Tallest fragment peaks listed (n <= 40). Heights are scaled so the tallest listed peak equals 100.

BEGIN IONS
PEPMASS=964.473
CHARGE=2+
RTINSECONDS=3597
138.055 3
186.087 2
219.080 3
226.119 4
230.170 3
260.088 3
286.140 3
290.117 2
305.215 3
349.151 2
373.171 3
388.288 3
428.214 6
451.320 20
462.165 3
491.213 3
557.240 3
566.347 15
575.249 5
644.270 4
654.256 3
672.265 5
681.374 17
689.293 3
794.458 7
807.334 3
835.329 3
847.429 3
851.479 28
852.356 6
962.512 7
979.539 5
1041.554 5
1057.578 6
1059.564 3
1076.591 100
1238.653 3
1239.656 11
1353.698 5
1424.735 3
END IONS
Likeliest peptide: LGDSMANYPQGLDDK[TMTpro]
Confidence in the match: high
Modified residues: a TMTpro tag on K15 | Chemical formula: C76[13C]7H131N19[15N]2O29S | Monoisotopic mass: 1926.9318 Da | Explained intensity: 85% | From protein: Neuritin (Nrn1, O08957) | Measured neutral mass: 1926.931 Da
Ions assigned: int(AN) = 186.087, int(SM) = 219.080, int(PQ) = 226.119, int(GDS) = 260.088, b3 = 286.140, int(SMA) = 290.117, whole tag = 305.215, int(ANY) = 349.151, b4 = 373.171, y1 = 451.320, b6-H2O = 557.240, y2 = 566.347, b6 = 575.249, b7-NH3 = 672.265, y3 = 681.374, b7 = 689.293, y4 = 794.458, b8-NH3 = 835.329, y5 = 851.479, b8 = 852.356, y6-NH3 = 962.512, y6 = 979.539, y7-NH3 = 1059.564, y7 = 1076.591, y8 = 1239.656, y9 = 1353.698, y10 = 1424.735

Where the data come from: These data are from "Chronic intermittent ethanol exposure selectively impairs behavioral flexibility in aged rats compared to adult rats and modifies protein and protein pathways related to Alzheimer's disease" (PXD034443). The origin of the sample is Rattus norvegicus. Sample conditions: material: hippocampus; time: young adult (8 weeks old at start); tmt mix: ethanol gavage and water gavage rats; fraction: 11. enzyme=trypsin. The mass spectrometer used for acquisition was Q Exactive HF.